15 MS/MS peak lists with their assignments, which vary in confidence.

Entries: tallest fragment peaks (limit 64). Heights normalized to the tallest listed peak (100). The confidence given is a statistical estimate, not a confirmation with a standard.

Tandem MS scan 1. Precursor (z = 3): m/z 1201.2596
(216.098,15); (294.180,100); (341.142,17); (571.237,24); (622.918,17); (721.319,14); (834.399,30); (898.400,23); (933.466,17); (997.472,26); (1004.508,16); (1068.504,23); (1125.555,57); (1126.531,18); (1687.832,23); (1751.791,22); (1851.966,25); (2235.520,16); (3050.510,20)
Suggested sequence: TGGNFNNHIGLPLTVLAMPENTEIAVLEM(ox)GM(ox)SAK
Assignment confidence: 60%
Alternative assignments: something else (40%)
Annotated peaks: b3 216.098 | internal PENTE 571.237 | y7-CH4SO 721.319 | y8-CH4SO 834.399 | y8 898.400 | y9-CH4SO 933.466 | y9 997.472 | y10-CH4SO 1004.508 | y10 1068.504 | b11 1125.555 | y16-CH4SO 1687.832

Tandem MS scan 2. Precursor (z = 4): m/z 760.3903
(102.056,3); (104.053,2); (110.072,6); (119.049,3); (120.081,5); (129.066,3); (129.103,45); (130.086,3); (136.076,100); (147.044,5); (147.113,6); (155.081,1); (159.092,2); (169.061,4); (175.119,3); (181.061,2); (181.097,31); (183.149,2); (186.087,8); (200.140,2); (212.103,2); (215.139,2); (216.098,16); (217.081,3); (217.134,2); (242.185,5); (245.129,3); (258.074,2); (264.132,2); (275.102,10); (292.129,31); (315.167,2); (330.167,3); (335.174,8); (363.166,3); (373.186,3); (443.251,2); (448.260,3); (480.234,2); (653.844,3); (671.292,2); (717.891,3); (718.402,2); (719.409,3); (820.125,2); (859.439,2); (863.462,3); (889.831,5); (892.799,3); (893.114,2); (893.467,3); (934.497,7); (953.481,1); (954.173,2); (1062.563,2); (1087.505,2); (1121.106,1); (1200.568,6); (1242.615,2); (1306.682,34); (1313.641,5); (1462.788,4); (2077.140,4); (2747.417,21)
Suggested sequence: YQAGGANHYSISELLKPFQATSNLIGMK
Assignment confidence: 90%
Mods: none | Theoretical neutral mass: 3037.5331 Da | Intensity explained: 73% | Cleavages seen: 11 of 27
Annotated peaks: immonium E 102.056 | immonium M 104.053 | immonium H 110.072 | immonium F 120.081 | internal AG 129.066 | y1-H2O 129.103 | y1-NH3 130.086 | immonium Y 136.076 | y1 147.113 | internal AN 186.087 | internal SE 217.081 | internal PF-CO 217.134 | internal LK 242.185 | internal PF 245.129 | a2 264.132 | b2-NH3 275.102 | b2 292.129 | internal SNL 315.167 | internal ISE 330.167 | y3 335.174 | b3 363.166 | internal PFQ 373.186 | internal ISEL 443.251 | y4 448.260 | y12 2+ 653.844 | y13 2+ 717.891 | y8 863.462 | y25 3+ 892.799 | y9 934.497 | y10 1062.563 | y12 1306.682 | y19 2077.140 | y26 2747.417

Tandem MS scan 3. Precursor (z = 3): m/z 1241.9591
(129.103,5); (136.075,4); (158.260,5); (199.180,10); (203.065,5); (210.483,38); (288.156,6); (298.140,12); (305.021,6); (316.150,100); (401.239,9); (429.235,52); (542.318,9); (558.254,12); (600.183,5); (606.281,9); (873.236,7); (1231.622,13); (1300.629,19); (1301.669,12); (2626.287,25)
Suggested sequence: SDLIISGGENIYPAEVESVLLSHPAVAEAGVSGAEDK
Assignment confidence: 60%
Alternative assignments: something else (40%)
Annotated peaks: y1-H2O 129.103 | immonium Y 136.075 | b2 203.065 | a3 288.156 | b3-H2O 298.140 | b3 316.150 | a4 401.239 | b4 429.235 | b5 542.318 | y12-NH3 2+ 558.254 | y6 606.281 | y25 2+ 1231.622 | y14 1300.629

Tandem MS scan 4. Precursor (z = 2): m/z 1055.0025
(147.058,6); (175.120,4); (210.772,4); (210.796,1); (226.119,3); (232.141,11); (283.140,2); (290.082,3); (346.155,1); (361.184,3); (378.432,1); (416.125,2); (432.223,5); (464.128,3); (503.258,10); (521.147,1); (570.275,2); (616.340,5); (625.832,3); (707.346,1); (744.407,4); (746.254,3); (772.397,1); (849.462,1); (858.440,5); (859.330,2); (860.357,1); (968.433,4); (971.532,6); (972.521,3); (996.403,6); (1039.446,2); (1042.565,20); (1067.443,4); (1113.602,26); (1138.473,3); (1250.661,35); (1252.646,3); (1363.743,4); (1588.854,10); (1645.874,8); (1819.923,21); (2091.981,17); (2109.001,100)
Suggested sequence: C[+71.0371]DC[+71.0371]GPQLHAALNQIAAEGR
Assignment confidence: 90%
Annotated peaks: a1 147.058 | y1 175.120 | internal PQ 226.119 | y2 232.141 | internal GPQ 283.140 | b2 290.082 | y3 361.184 | y4 432.223 | b3 464.128 | y5 503.258 | b4 521.147 | y6 616.340 | y12 2+ 625.832 | y7 744.407 | b6 746.254 | y8 858.440 | b7 859.330 | y9 971.532 | b8 996.403 | a9 1039.446 | y10 1042.565 | b9 1067.443 | y11 1113.602 | b10 1138.473 | y12 1250.661 | y13 1363.743 | y15 1588.854 | y16 1645.874 | y17 1819.923 | precursor 2109.001

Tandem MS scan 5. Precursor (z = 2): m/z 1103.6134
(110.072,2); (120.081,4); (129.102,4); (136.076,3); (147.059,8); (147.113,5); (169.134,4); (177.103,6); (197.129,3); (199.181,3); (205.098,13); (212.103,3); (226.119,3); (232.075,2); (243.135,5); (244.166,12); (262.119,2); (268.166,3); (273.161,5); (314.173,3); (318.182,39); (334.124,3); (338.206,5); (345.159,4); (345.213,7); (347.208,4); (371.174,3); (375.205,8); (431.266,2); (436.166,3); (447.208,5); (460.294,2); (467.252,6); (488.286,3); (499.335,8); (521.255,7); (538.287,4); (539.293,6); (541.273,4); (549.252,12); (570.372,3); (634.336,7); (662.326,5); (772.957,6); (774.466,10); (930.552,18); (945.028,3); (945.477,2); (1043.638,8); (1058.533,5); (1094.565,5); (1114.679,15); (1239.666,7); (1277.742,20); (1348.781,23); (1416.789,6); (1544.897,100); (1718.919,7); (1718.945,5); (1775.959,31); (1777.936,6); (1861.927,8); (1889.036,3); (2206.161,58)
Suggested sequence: GFIIGC[+71.0371]PVAYALGVGFAPVRK
Assignment confidence: 90%
Annotated peaks: immonium F 120.081 | y1-H2O 129.102 | immonium Y 136.076 | y1 147.113 | internal PV-CO 169.134 | a2 177.103 | internal PV 197.129 | b2 205.098 | internal GC[+71.0371] 232.075 | internal PVA 268.166 | b3 318.182 | internal IGC[+71.0371] 345.159 | internal C[+71.0371]PV 371.174 | internal VGFA 375.205 | b4 431.266 | a5 460.294 | b5 488.286 | y4 499.335 | y5 570.372 | a6 634.336 | b6 662.326 | y15 2+ 772.957 | y7 774.466 | y9 930.552 | y18 2+ 945.028 | y10 1043.638 | y11 1114.679 | y12 1277.742 | y13 1348.781 | y15 1544.897 | y16 1718.945 | y17 1775.959 | y18 1889.036

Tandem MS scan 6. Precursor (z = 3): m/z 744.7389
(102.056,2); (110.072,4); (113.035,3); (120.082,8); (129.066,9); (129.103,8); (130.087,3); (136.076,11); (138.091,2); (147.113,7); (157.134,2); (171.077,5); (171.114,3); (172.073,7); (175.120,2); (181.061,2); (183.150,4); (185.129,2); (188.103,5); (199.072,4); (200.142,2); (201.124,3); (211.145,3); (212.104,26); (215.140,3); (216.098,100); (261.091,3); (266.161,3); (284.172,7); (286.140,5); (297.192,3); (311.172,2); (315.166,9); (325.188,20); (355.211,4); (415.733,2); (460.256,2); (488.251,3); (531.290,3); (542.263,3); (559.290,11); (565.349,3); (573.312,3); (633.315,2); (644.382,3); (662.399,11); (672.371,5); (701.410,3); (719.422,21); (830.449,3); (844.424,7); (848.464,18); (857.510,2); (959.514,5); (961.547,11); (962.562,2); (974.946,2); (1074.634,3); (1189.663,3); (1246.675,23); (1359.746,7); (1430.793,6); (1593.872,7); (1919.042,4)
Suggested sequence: TNVPNIYAIGDIIEGPPLAHK
Assignment confidence: 99%
Mods: none | Theoretical neutral mass: 2231.1950 Da | Intensity explained: 80% | Cleavages seen: 16 of 20
Annotated peaks: immonium E 102.056 | immonium H 110.072 | y1-H2O 129.103 | y1-NH3 130.087 | immonium Y 136.076 | y1 147.113 | internal AI-CO 157.134 | internal IG 171.114 | internal PL-CO 183.150 | internal AI 185.129 | a2 188.103 | b2-NH3 199.072 | internal PL 211.145 | internal PN 212.104 | b2 216.098 | y2-H2O 266.161 | y2 284.172 | internal IGD 286.140 | internal NVP 311.172 | b3 315.166 | internal PNI 325.188 | y3 355.211 | y8-H2O 2+ 415.733 | internal PNIY 488.251 | internal PNIYA 559.290 | y5 565.349 | y6 662.399 | internal PNIYAI 672.371 | y7 719.422 | y8-H2O 830.449 | y8 848.464 | y18 2+ 959.514 | y9 961.547 | y10 1074.634 | y11 1189.663 | y12 1246.675 | y13 1359.746 | y14 1430.793 | y15 1593.872

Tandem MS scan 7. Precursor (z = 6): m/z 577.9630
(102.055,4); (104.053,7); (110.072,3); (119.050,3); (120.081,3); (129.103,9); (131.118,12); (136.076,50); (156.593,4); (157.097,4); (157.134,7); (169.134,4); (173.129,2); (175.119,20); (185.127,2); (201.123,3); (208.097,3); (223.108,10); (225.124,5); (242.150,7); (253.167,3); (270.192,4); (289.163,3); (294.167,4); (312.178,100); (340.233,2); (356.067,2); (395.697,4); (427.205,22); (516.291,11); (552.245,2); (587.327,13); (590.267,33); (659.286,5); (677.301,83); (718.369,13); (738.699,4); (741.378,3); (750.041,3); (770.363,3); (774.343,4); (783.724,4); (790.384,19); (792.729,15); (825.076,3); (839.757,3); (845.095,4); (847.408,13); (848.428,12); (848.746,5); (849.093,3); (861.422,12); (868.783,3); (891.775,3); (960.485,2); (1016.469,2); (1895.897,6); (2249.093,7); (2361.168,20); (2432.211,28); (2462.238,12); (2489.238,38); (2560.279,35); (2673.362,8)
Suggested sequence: IQLRPVAIDEERFENRPMMYIALSYDHR
Assignment confidence: 90%
Mods: none | Theoretical neutral mass: 3461.7336 Da | Intensity explained: 61% | Cleavages seen: 10 of 27
Annotated peaks: immonium E 102.055 | immonium M 104.053 | immonium H 110.072 | immonium F 120.081 | immonium Y 136.076 | y2 2+ 156.593 | internal AI-CO 157.134 | internal LS-CO 173.129 | y1 175.119 | internal AI 185.127 | internal LS 201.123 | b2-NH3 225.124 | b2 242.150 | internal LR 270.192 | y2-H2O 294.167 | y2 312.178 | y6 2+ 395.697 | y3 427.205 | y4 590.267 | y5-H2O 659.286 | y5 677.301 | y6 790.384 | y7 861.422 | y15 1895.897 | b20 2489.238 | b22 2673.362

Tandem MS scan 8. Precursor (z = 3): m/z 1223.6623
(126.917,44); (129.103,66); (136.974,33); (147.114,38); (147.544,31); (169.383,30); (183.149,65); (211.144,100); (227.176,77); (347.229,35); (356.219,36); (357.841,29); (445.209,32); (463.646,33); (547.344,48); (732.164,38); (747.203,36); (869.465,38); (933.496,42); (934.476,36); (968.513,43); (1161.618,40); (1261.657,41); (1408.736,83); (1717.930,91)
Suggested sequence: LLEVDLDAVKPNVPSLM(ox)TPIVFTNLAEGETVSIK
Assignment confidence: 90%
Mods: oxidation on M17 | Theoretical neutral mass: 3667.9634 Da | Intensity explained: 70% | Cleavages seen: 11 of 33
Annotated peaks: y1-H2O 129.103 | y1 147.114 | internal PI-CO 183.149 | internal PI 211.144 | b2 227.176 | y3 347.229 | b3 356.219 | internal PSLM(ox) 445.209 | y5 547.344 | b8 869.465 | y9 933.496 | b9 968.513 | y12 1261.657 | y13 1408.736 | y16 1717.930

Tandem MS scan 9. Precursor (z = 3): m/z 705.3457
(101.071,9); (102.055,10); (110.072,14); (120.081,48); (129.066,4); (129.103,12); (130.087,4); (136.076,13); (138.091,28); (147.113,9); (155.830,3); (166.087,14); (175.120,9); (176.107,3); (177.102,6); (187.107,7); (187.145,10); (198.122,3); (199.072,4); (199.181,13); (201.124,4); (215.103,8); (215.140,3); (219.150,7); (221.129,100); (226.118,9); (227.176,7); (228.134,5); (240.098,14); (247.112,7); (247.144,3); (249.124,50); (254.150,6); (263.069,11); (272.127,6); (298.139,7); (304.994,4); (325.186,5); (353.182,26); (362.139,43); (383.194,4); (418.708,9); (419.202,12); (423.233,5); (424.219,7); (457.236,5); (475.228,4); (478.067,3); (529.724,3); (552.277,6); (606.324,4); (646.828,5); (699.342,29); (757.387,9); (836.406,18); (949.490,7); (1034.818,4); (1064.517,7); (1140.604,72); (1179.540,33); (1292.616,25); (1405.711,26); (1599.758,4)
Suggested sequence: TFVM(ox)DVLIDDLHFETFR
Assignment confidence: 99%
Mods: oxidation on M4 | Theoretical neutral mass: 2113.0190 Da | Intensity explained: 60% | Cleavages seen: 11 of 16
Annotated peaks: immonium E 102.055 | immonium H 110.072 | immonium F 120.081 | y1 175.120 | internal DV-CO 187.107 | internal LI-CO 199.181 | internal DV 215.103 | internal FV-CO 219.150 | a2 221.129 | internal LI 227.176 | internal VM(ox) 247.112 | internal FV 247.144 | b2 249.124 | internal M(ox)D 263.069 | internal VM(ox)D 362.139 | y6 2+ 418.708 | y3 423.233 | y4 552.277 | y10 2+ 646.828 | y5 699.342 | y6 836.406 | y7 949.490 | y8 1064.517 | y9 1179.540 | y10 1292.616 | y11 1405.711

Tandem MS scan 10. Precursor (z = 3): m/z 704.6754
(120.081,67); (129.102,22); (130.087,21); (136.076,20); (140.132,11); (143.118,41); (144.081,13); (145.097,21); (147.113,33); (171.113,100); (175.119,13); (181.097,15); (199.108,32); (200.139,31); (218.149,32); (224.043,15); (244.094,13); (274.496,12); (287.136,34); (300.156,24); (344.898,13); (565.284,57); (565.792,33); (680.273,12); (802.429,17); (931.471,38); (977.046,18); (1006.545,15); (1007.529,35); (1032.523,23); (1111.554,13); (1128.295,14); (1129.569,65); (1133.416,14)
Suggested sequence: VAEYGTSFGAPTEVENELAK
Assignment confidence: 90%
Mods: none | Theoretical neutral mass: 2111.0059 Da | Intensity explained: 71% | Cleavages seen: 8 of 19
Annotated peaks: immonium F 120.081 | y1-H2O 129.102 | y1-NH3 130.087 | immonium Y 136.076 | a2 143.118 | y1 147.113 | b2 171.113 | internal PT-H2O 181.097 | internal PT 199.108 | y2-H2O 200.139 | y2 218.149 | internal EN 244.094 | b3 300.156 | y10 2+ 565.284 | y7 802.429 | y8 931.471 | y9 1032.523 | y10-H2O 1111.554 | y10 1129.569

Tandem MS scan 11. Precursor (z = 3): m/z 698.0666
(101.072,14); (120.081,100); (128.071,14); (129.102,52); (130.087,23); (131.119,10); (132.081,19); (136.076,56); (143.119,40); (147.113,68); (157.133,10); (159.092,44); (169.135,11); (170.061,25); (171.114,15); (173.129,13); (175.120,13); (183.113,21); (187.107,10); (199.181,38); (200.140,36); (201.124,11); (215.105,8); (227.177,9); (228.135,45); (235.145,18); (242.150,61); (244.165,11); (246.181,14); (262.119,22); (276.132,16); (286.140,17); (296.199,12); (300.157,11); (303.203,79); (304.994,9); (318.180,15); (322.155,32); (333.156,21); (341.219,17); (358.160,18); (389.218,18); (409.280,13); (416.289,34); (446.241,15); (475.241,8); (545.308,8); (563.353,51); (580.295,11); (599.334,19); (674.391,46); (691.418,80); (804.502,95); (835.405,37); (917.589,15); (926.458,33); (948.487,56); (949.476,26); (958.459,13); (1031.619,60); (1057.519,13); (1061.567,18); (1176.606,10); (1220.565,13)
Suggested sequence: WYKLDELLNLIQFIGVK
Assignment confidence: 99%
Mods: none | Theoretical neutral mass: 2091.1768 Da | Intensity explained: 73% | Cleavages seen: 11 of 16
Annotated peaks: immonium Q 101.072 | immonium F 120.081 | y1-H2O 129.102 | y1-NH3 130.087 | immonium Y 136.076 | internal IG-CO 143.119 | y1 147.113 | immonium W 159.092 | internal IG 171.114 | internal LL-CO 199.181 | internal LN-CO 200.140 | internal LL 227.177 | internal LN 228.135 | internal IQ 242.150 | y2 246.181 | y3 303.203 | internal FIG 318.180 | a2 322.155 | internal LLN 341.219 | internal LDE 358.160 | internal IQF 389.218 | y4 416.289 | internal QFIG 446.241 | y5 563.353 | y6-NH3 674.391 | y6 691.418 | y7 804.502 | b6 835.405 | y8 917.589 | b7 948.487 | y9 1031.619 | b8 1061.567

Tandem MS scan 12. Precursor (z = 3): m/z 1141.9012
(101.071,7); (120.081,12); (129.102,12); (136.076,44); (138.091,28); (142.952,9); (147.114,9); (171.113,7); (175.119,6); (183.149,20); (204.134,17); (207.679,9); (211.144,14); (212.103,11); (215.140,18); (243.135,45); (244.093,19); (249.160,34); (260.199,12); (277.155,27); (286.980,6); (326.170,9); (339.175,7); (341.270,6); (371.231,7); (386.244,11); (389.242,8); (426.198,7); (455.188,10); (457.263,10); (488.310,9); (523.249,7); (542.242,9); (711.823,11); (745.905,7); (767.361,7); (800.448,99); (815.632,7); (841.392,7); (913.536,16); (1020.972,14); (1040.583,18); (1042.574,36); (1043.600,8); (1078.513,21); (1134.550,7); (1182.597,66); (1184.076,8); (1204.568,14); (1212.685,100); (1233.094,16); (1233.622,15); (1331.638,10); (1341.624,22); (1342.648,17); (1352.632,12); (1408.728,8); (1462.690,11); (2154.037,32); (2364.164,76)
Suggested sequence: YLLENMSVHIMMYQDETLGIELPNTVELK
Assignment confidence: 90%
Mods: none | Theoretical neutral mass: 3422.6812 Da | Intensity explained: 59% | Cleavages seen: 11 of 28
Annotated peaks: immonium Q 101.071 | y1-H2O 129.102 | immonium Y 136.076 | y1 147.114 | internal LG 171.113 | internal LP-CO 183.149 | internal LP 211.144 | internal PN 212.103 | internal TL 215.140 | internal LE 243.135 | internal EN 244.093 | a2 249.160 | y2 260.199 | b2 277.155 | y3-H2O 371.231 | y3 389.242 | y8 2+ 457.263 | y4 488.310 | y7 800.448 | y8 913.536 | y9 1042.574 | b10-H2O 1182.597 | y11 1212.685 | b11 1331.638 | b23-NH3 2+ 1352.632 | b12 1462.690

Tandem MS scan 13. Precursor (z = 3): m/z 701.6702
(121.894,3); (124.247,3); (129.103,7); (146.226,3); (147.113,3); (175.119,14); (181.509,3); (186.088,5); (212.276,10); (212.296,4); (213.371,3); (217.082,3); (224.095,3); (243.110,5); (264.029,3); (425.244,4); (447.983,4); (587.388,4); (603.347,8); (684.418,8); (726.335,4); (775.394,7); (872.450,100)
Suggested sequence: ESLNSGTASAANQPGDGGTGALK
Assignment confidence: 60%
Alternative assignments: something else (40%)
Annotated peaks: y1-H2O 129.103 | y1 147.113 | internal AN 186.088 | b2 217.082 | internal NQ 243.110 | y7 603.347 | y9 775.394 | y10 872.450

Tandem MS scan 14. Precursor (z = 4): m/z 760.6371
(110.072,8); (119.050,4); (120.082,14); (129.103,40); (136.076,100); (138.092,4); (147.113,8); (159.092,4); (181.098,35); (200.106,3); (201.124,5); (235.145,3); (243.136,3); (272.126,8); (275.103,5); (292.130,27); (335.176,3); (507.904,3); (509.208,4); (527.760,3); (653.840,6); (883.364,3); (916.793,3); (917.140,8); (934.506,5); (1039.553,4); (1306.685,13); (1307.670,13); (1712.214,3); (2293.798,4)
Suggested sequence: YQAGGANHYSISELLKPFEATSNLIGMK
Assignment confidence: 60%
Alternative assignments: something else (40%)
Annotated peaks: immonium H 110.072 | immonium F 120.082 | y1-H2O 129.103 | immonium Y 136.076 | y1 147.113 | internal SI 201.124 | internal EL 243.136 | b2-NH3 275.103 | b2 292.130 | y3 335.176 | y9 934.506 | y19 2+ 1039.553 | y12 1307.670

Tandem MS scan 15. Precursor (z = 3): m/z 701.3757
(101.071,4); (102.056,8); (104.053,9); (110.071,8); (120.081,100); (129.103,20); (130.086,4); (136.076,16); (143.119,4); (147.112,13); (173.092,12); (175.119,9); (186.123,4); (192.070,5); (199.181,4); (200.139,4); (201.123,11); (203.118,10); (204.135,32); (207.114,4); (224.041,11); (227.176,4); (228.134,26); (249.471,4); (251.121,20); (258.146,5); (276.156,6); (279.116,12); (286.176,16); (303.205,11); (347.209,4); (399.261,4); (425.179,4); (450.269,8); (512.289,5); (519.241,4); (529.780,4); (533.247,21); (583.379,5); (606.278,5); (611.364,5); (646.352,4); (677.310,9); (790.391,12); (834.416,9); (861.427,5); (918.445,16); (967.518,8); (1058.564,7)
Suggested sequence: TALLIAVSC[+71.0371]QLGAIASGADEK
Assignment confidence: 90%
Annotated peaks: immonium Q 101.071 | immonium E 102.056 | y1-H2O 129.103 | y1-NH3 130.086 | y1 147.112 | b2 173.092 | y5-H2O 2+ 251.121 | y2-H2O 258.146 | y2 276.156 | b3 286.176 | b4 399.261 | y5 519.241 | b6 583.379 | y6 606.278 | y7 677.310 | y8 790.391 | y9 861.427 | y10 918.445

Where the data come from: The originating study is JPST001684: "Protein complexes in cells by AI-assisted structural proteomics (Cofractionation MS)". Organism of origin: Bacillus subtilis subsp. subtilis str. 168. Enzymatic digestion was performed using trypsin. Data were collected on Q Exactive.